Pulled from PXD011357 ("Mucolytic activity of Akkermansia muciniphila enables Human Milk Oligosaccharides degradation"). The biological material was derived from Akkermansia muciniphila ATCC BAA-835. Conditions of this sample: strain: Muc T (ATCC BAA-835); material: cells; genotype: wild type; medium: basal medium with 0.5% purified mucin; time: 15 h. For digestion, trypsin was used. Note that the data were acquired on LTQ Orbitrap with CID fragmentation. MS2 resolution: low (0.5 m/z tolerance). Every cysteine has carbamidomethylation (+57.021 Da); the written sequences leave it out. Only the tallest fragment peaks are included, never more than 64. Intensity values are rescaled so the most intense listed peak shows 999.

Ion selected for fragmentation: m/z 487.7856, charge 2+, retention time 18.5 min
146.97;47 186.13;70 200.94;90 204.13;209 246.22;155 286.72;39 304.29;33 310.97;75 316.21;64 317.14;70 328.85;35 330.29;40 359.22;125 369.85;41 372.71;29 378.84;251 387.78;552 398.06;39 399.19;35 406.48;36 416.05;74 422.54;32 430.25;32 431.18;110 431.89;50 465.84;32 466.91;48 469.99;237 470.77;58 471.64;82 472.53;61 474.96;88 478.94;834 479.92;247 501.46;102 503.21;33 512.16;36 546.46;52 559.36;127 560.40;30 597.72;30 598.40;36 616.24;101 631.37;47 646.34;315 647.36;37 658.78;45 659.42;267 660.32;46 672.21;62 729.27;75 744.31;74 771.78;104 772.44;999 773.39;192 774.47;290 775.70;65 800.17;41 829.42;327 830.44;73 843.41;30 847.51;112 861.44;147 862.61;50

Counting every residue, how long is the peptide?
It contains 9 residues.

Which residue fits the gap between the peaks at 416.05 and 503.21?
A residue mass of 87.03, that of serine (S), matches the observed gap of 87.16.

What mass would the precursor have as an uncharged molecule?
Neutral mass = 2 × (m/z − 1.00728) = 973.557 Da.

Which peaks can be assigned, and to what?
mz,ion
200.94,b2
246.22,y2
359.22,y3
378.84,y7-H2O++
387.78,y7++
416.05,b4
431.18,y8++
478.94,precursor-H2O++
503.21,b5
559.36,y5
560.40,y5 13C
598.40,b6-H2O
616.24,b6
646.34,y6
647.36,y6 13C
729.27,b7
774.47,y7
843.41,y8-H2O
861.44,y8
862.61,y8 13C

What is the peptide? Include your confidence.
1. ISQSSLIAR [0.99]